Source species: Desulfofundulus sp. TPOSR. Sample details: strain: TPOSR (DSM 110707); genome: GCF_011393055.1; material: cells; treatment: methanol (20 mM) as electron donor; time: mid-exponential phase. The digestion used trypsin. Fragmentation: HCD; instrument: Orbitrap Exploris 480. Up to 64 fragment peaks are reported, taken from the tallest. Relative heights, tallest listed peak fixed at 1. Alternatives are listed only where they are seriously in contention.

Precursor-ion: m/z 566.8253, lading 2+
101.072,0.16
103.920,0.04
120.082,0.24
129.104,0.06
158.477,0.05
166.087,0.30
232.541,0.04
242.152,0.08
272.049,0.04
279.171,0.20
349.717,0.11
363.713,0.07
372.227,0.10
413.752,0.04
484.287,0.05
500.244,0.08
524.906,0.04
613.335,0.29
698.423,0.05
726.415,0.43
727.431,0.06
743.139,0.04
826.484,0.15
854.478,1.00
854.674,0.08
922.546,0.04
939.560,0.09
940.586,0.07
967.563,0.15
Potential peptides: {"VERDILQLF": "99%"}
Calculated monoisotopic mass: 1131.6288 Da; Mass error: +6.4 ppm; Share of listed intensity explained: 78%; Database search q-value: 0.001; Source protein: Uncharacterized protein (SAMN02745219_00279, A0A1M6B2R5); Protein positions: 2-10; Specificity: one end was not made by the enzyme
Ion assignments:
imm Q: 101.072
imm F: 120.082
y1: 166.087
internal LQ: 242.152
y2: 279.171
b6(2+): 363.713
b8(2+): 484.287
b4: 500.244
b5: 613.335
a6: 698.423
b6: 726.415
a7: 826.484
b7: 854.478
b8: 967.563